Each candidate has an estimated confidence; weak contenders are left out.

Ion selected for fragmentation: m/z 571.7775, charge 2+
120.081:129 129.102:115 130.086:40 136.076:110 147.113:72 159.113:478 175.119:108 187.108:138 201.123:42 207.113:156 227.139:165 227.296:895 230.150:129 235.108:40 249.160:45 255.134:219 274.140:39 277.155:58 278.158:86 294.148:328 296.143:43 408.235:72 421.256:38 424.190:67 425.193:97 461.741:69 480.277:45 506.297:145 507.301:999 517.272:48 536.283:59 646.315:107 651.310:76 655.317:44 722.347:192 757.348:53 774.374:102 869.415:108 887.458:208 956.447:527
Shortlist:
* SVSFADDFVR, almost certain
PTMs: none; Chemical formula: C51H75N13O17; Calculated monoisotopic mass: 1141.5404 Da; Precursor error: +0.1 ppm; Bonds covered: 7 of 9; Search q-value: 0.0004; Protein: Serpin H1 (SERPINH1, P50454); Species: Homo sapiens; Precursor neutral mass: 1141.540 Da; Order not shown by the fragments: S1-V2, F8-V9
Annotation:
ion	m/z
immonium F	120.08
a2	159.11
y1	175.12
b2	187.11
b3	274.14
y3	421.26
y4	536.28
y5	651.31
y6	722.35
y7	869.42
y8	956.45

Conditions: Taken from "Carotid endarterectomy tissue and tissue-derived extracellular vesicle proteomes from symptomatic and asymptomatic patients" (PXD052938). Sample source (organism): Homo sapiens. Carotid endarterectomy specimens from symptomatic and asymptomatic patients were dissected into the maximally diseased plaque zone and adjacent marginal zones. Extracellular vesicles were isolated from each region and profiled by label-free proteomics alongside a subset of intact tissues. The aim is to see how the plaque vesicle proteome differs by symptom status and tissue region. Digestion enzyme: trypsin. Fragment spectra were generated by HCD and measured on Orbitrap Exploris 480.